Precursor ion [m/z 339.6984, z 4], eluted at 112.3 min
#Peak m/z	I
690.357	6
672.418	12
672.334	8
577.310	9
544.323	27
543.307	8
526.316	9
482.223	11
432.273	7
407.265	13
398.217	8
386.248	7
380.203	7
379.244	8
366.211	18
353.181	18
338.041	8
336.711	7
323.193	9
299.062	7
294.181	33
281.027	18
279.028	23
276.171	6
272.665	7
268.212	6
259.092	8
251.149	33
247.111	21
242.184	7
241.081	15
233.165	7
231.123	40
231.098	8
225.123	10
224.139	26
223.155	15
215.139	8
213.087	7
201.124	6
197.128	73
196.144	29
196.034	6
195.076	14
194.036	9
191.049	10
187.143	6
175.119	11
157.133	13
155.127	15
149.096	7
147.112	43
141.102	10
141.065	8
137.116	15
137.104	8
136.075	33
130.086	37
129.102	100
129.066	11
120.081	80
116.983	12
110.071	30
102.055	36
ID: QLEEALKHLFK
Confidence: high
Runners-up: none close
Modified residues: none | Calculated mass: 1354.7609 Da | Mass error: +2.7 ppm | Share of listed intensity explained: 46% | Source protein: Guanosine-3',5'-bis(diphosphate) 3'-pyrophosphohydrolase MESH1 (HDDC3, Q8N4P3) | Protein positions: 163-173 | Species: Homo sapiens
Fragment matches: 102.055 is imm E | 110.071 is imm H | 120.081 is imm F | 129.102 is y1-H2O+ | 130.086 is y1-NH3+ | 147.112 is y1+ | 224.139 is b2-H2O+ | 225.123 is b2-NH3+ | 272.665 is y4++ | 276.171 is y2-H2O+ | 294.181 is y2+ | 336.711 is y5++ | 353.181 is b3-H2O+ | 379.244 is int. LKH | 398.217 is b7-NH3++ | 407.265 is y3+ | 482.223 is b4-H2O+ | 526.316 is y4-H2O+ | 544.323 is y4+ | 672.418 is y5+

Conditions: The sample derives from Homo sapiens. The protease here was trypsin. Fragmentation method: HCD.